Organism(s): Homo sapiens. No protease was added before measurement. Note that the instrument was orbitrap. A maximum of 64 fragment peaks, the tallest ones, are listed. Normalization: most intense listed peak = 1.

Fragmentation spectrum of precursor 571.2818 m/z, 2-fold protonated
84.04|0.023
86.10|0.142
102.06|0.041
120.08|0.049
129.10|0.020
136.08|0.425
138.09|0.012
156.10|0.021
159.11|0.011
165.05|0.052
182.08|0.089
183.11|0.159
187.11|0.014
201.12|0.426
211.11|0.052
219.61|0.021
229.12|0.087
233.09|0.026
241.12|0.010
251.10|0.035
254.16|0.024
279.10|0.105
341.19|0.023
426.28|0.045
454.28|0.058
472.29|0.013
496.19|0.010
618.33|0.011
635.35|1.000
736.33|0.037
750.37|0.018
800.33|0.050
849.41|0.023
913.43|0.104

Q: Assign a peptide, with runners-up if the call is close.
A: EVYDPRSLY
Estimated probability: 98%

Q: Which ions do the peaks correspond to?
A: 182.08 = y1, 635.35 = y5, 750.37 = y6, 229.12 = b2, 618.33 = y5-NH3, 211.11 = b2-H2O, 102.06 = a1, 201.12 = a2, 251.10 = internal YD-CO, 254.16 = internal PR, 279.10 = internal YD, 341.19 = internal PRS, 454.28 = internal PRSL, 84.04 = imm E-H2O, 86.10 = imm L/I, 136.08 = imm Y

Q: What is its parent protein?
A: PSME3-interacting protein (PSME3IP1, Q9GZU8), residues 47 to 55.

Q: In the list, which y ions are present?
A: y1, y5 and y6.

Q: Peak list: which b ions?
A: b2.